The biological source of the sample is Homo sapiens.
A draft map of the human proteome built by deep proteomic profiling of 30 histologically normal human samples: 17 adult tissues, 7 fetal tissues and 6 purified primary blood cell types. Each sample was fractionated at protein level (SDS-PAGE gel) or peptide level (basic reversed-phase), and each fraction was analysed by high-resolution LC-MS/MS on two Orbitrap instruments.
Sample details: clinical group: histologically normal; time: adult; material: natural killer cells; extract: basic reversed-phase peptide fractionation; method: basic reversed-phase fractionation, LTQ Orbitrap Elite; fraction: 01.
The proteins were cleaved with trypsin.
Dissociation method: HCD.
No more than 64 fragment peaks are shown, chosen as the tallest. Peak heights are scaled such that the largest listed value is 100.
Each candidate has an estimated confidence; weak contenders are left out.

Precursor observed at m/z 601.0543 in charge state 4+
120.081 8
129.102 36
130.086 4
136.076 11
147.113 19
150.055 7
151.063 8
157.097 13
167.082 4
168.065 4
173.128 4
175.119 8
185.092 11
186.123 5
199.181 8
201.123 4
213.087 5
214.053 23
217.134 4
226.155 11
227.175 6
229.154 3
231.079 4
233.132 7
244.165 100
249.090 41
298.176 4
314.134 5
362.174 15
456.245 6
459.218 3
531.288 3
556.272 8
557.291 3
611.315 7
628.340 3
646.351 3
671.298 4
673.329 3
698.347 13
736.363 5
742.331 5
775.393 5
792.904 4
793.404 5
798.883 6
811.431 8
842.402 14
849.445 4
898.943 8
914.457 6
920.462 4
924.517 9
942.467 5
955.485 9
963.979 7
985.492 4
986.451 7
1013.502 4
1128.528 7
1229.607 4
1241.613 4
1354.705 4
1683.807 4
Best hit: TM[Oxidation]IISPERLDPFADGGKTPDPK
Match probability: 99%
PTMs: oxidation on M2
Chemical formula: C105H169N27O35S
Monoisotopic mass: 2400.1995 Da
Precursor error: -4.7 ppm
Organism: Homo sapiens
Observed mass: 2400.188 Da
Order taken from the database: T1-M2, P6-D10, P11-F12, D14-K17, P19-D20
Fragment ions: 147.113 is y1, 244.165 is y2, 456.245 is y4, 557.291 is y5, 914.457 is y9, 985.492 is y10, 1229.607 is y12, 920.462 is y17^2+, 963.979 is y18^2+, 249.090 is b2, 362.174 is b3, 129.102 is y1-H2O, 130.086 is y1-NH3, 226.155 is y2-H2O, 185.092 is b2-CH4SO, 231.079 is b2-H2O, 298.176 is b3-CH4SO, 1013.502 is b19-NH3^2+, 173.128 is internal IS-CO, 186.123 is internal GK, 199.181 is internal II-CO, 201.123 is internal IS, 213.087 is internal DP, 227.175 is internal II, 314.134 is internal SPE, 611.315 is internal PERLD, 120.081 is Imm-F